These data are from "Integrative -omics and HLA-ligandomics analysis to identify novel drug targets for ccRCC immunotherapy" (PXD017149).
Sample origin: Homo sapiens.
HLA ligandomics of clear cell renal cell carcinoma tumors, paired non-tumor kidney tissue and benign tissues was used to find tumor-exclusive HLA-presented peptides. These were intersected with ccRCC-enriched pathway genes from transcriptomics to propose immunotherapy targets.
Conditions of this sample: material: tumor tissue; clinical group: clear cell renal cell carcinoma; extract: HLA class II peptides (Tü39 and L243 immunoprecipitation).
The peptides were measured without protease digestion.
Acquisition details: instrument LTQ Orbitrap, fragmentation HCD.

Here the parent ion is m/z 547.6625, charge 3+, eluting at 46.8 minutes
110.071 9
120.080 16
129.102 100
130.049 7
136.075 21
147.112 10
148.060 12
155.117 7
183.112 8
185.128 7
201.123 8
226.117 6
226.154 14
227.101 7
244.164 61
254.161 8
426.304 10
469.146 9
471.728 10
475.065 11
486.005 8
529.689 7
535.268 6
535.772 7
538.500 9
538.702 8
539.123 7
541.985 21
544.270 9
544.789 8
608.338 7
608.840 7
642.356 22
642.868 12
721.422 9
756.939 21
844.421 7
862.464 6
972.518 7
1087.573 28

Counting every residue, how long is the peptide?
Residue count: 14.

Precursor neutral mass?
Applying (m/z − 1.00728) × 3 yields 1639.966 Da.

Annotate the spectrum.
129.102: y1-18
136.075: Y immonium
147.112: y1
183.112: b2-17
185.128: int AI
226.117: int PQ
226.154: y2-18
244.164: y2
426.304: b4
541.985: p-17^3+
608.338: y10^2+
608.840: y10^2+ iso1
642.868: b11^2+
721.422: y12^2+
756.939: y13^2+
862.464: y7
972.518: y8-18
1087.573: y9

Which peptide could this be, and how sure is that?
KAIIKPQYVDQIPK, probability 0.99